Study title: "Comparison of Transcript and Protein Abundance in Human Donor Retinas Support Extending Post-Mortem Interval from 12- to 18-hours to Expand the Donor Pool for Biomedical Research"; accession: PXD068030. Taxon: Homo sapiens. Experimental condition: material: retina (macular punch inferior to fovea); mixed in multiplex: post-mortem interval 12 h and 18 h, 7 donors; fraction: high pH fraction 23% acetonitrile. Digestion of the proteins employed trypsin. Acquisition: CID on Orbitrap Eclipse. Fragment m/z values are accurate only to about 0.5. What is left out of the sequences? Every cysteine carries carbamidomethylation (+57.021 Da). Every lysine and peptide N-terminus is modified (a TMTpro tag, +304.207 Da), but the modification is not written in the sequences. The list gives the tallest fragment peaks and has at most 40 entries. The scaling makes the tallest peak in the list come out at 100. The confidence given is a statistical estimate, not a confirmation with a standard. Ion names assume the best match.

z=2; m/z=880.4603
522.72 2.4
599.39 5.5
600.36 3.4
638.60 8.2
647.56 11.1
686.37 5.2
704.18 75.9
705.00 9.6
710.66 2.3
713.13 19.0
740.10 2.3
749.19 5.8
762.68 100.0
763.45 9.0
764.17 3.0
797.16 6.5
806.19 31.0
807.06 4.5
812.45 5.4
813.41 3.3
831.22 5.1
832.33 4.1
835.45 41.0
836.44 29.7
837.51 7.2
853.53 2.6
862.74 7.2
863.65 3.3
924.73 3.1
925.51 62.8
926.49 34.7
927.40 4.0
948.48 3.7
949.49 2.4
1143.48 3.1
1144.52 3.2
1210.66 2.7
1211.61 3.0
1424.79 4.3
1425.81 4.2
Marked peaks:
* 835.45 = y8+
* 948.48 = y9+ +L
* 812.45 = b5+
* 925.51 = b6+ +L
* 1210.66 = b9+ +PST
* 1424.79 = b11+ +TI
* 813.41 = b5+ isotope
* 926.49 = b6+ isotope
* 949.49 = y9+ isotope
* 1425.81 = b11+ isotope
Putative IDs:
#1 SAYDALPSTTIVSM: 85%
#2 something else: 15%
Modifications: only the fixed ones
Chemical formula: C71[13C]7H127N15[15N]2O26S
Error: +1.5 ppm
Intensity explained: 30%
Bond coverage: 4 of 13
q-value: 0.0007
Protein: Glycogen debranching enzyme (AGL, P35573)
Location: 636-649
Species: Homo sapiens
Cleavage: one end was not made by the enzyme